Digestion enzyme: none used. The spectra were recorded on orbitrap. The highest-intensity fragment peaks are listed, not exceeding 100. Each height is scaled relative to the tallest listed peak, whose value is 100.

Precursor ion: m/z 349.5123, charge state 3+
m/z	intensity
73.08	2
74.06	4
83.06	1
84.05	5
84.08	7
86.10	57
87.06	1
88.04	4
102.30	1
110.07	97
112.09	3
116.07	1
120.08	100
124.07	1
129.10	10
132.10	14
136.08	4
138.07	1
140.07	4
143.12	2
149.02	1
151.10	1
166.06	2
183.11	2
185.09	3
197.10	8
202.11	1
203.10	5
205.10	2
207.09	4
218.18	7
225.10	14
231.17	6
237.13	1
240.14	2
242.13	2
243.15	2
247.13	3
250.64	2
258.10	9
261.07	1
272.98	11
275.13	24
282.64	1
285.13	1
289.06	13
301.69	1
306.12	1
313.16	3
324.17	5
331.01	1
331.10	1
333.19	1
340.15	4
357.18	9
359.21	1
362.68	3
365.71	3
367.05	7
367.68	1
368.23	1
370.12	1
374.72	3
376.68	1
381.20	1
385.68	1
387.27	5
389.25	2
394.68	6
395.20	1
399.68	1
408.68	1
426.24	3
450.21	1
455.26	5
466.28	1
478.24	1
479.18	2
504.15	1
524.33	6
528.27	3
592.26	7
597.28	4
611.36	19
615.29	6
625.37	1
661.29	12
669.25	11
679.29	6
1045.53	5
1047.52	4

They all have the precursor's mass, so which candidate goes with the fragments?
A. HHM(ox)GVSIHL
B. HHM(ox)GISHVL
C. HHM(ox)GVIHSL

B
The b and y ions that match come to 5 for A, 12 for B and 5 for C.

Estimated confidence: 99%
Assignments: immonium L/I at 86.10; immonium H at 110.07; y1 at 132.10; b2 2+ at 138.07; y2 at 231.17; a2 at 247.13; b2 at 275.13; SHV internal at 324.17; b6 2+ at 340.15; y3 at 368.23; b7-H2O 2+ at 399.68; b7 2+ at 408.68; y4 at 455.26; b4 at 479.18; b5-CH4SO at 528.27; b5 at 592.26; y6 at 625.37; b6-H2O at 661.29; b6 at 679.29